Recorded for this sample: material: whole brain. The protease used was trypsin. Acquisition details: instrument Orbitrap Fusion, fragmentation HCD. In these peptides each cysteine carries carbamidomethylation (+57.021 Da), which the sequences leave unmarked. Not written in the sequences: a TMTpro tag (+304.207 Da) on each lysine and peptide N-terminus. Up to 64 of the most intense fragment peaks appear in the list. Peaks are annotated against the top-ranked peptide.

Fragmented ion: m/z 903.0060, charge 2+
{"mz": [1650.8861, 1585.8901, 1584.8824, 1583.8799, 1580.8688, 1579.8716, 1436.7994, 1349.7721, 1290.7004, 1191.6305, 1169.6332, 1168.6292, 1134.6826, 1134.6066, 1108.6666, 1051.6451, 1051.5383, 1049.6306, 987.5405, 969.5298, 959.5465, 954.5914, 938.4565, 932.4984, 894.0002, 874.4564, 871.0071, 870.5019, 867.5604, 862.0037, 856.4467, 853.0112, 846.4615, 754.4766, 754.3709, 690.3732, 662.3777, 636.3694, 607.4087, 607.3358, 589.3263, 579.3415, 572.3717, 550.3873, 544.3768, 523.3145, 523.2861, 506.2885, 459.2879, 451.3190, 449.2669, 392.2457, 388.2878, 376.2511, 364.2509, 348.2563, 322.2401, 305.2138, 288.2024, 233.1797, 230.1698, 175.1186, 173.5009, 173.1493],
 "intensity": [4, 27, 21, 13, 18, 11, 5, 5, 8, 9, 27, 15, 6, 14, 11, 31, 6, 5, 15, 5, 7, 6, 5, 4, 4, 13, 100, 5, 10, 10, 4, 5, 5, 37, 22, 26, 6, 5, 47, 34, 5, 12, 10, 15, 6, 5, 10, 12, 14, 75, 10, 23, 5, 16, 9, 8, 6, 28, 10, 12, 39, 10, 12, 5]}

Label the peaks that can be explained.
y1 +K 451.3190; y2 +V 550.3873; y3 +G 607.4087; y4 +F 754.4766; y5 +I 867.5604; y6 +S 954.5914; y7 +P 1051.6451; b1 +S 392.2457; b2 +G 449.2669; b3 +G 506.2885; b4 +T 607.3358; b5 +M(+15.99) 754.3709; b7 +PS 938.4565; b8 +I 1051.5383; y8-CH4SO 1134.6826; y11-CH4SO 1349.7721; b4-H2O 589.3263; b5-CH4SO 690.3732; b7-CH4SO 874.4564; b8-CH4SO 987.5405; b9-CH4SO 1134.6066; b10-CH4SO 1191.6305; b11-CH4SO 1290.7004; a1 364.2509; a4 579.3415; p-CH4SO++ 871.0071; p-H2O++ 894.0002; whole tag 305.2138

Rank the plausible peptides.
SGGTM(+15.99)PSIFGVK
Probability: 0.99

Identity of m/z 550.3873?
The ion y2 gives the peak at m/z 550.3873; it corresponds to the last 2 residues (VK), charge 1+.